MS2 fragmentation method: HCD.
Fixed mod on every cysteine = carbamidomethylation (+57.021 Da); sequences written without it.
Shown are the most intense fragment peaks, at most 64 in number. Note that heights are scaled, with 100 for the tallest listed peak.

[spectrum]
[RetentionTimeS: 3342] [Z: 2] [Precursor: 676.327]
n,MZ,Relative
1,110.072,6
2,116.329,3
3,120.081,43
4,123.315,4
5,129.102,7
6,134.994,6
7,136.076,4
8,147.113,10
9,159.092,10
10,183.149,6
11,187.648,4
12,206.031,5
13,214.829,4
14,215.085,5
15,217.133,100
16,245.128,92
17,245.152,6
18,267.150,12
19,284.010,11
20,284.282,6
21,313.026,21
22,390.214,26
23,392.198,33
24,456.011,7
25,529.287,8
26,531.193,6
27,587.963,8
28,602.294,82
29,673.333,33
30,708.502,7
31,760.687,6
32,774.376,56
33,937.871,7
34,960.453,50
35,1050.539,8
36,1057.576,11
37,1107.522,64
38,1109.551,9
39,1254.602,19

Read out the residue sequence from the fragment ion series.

The precursor's neutral mass is 1350.639 Da, given m/z 676.327 and charge 2+.

Take water plus a proton (19.018) as the start and read the y series from the C-terminus:
y1 147.113: +128.095 = K
y3 390.214: +243.101 = possibly D + Q, or E + N, or G + W
y5 602.294: +212.080 = possibly D + P
y6 673.333: +71.039 = A
y7 774.376: +101.043 = T
y8 960.453: +186.077 = W
y9 1107.522: +147.069 = F
y10 1254.602: +147.080 = F
The gap from the last y ion to the whole peptide (MH+) is 97.04, which corresponds to P

b ladder, starting at 1.007 for a proton, read from the N-terminus:
b2 245.128: +244.121 = possibly F + P, or L/I + M
b3 392.198: +147.070 = F

Partial sequence: PFFWTA[212.080 Da][243.101 Da]K.

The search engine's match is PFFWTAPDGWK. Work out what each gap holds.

PD accounts for the 212.080 gap (calc. 212.080).
GW accounts for the 243.101 gap (calc. 243.101).
Whole peptide: calculated 1350.640 Da, measured 1350.639.

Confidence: confident
Fragment matches: imm(F) (120.081), y1-H2O (129.102), y1 (147.113), imm(W) (159.092), a2 (217.133), b2 (245.128), y3 (390.214), b3 (392.198), y5 (602.294), y6 (673.333), y7 (774.376), y8 (960.453), y9 (1107.522), y10 (1254.602)